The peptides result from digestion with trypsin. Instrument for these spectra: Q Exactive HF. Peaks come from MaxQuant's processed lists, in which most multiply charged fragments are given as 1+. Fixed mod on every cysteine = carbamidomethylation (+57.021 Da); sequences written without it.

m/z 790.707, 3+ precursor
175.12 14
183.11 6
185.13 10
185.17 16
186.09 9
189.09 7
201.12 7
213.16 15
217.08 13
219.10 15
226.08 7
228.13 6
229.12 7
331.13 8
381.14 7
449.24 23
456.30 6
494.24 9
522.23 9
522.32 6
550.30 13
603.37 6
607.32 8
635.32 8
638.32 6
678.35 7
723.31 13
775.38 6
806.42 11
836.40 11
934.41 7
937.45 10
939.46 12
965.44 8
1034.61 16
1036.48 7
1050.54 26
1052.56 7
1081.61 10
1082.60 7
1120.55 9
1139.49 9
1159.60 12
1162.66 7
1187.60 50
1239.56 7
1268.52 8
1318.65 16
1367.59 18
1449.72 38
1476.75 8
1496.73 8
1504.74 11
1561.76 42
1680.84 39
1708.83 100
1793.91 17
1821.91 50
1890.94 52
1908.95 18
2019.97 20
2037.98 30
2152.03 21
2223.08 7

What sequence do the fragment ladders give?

The uncharged mass of the precursor at m/z 790.707 (3+) is 2369.099 Da.

b-ion ladder, read starting at the N-terminus, from a single proton (1.007):
b2 185.13: +184.12 = maybe A + L/I; order not shown
b? 550.30: +365.17 = residues left unassigned
b? 607.32: +57.02 = G
b? 678.35: +71.03 = A
b? 806.42: +128.07 = Q
b? 937.45: +131.03 = M
b? 1050.54: +113.09 = L/I
b? 1187.60: +137.06 = H
b? 1504.74: +317.14 = residues left unassigned
b? 1561.76: +57.02 = G
b? 1708.83: +147.07 = F
b? 1821.91: +113.08 = L/I
b? 1908.95: +87.04 = S
b? 2037.98: +129.03 = E
b? 2152.03: +114.05 = N
b? 2223.08: +71.05 = A
Last b -> MH+ - H2O (whole peptide): 129.02 = E

What the steps support is [gap 184.12][gap 365.17]GAQMLH[gap 317.14]GFLSENAE; they leave the rest open. Leu and Ile weigh the same, so both are written L.

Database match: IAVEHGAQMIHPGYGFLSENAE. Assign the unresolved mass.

The gap of 184.12 is IA, calculated 184.121.
The gap of 365.17 is VEH, calculated 365.170.
The gap of 317.14 is PGY, calculated 317.138.
Peptide mass: 2369.111 Da (calculated).

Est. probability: 99%
Assignments: {"183.11": "LS-H2O internal", "185.13": "b2", "186.09": "NA internal", "189.09": "SE-CO internal", "201.12": "LS internal", "217.08": "SE internal", "219.10": "y2", "229.12": "VE internal", "331.13": "SEN internal", "550.30": "b5", "607.32": "b6", "635.32": "PGYGFL internal", "678.35": "b7", "806.42": "b8", "937.45": "b9", "1050.54": "b10", "1187.60": "b11", "1476.75": "a14", "1504.74": "b14", "1561.76": "b15", "1680.84": "a16", "1708.83": "b16", "1793.91": "a17", "1821.91": "b17", "1890.94": "b18-H2O", "1908.95": "b18", "2019.97": "b19-H2O", "2037.98": "b19", "2152.03": "b20", "2223.08": "b21"}